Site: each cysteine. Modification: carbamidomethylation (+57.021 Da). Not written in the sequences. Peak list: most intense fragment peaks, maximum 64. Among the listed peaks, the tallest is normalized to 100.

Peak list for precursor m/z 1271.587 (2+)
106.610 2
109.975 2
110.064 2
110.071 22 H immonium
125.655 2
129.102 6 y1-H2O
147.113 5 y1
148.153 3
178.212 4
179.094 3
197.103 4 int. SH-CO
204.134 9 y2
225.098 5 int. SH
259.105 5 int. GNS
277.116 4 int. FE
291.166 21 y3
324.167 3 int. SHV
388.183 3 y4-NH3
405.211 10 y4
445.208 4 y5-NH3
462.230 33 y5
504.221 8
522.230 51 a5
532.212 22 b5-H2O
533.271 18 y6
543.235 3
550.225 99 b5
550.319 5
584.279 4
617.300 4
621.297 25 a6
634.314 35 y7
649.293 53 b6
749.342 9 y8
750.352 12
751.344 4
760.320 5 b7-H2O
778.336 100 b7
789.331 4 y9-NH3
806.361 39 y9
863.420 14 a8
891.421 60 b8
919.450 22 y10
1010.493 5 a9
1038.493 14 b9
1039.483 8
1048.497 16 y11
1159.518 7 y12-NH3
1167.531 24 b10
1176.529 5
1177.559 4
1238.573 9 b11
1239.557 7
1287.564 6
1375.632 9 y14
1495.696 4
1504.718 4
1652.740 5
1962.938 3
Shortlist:
  [Gln->pyro-Glu]-QVDSHVELFEAQQELGDTAGNSGK, probability 99%
Elemental formula: C107H164N30O42
Calculated mass: 2541.1619 Da
Cleavages seen: 18 of 23
Neutral mass: 2541.159 Da
Order not shown by the fragments: Q1-H5

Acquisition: Protease used: trypsin. MS/MS acquired on Orbitrap Fusion Lumos.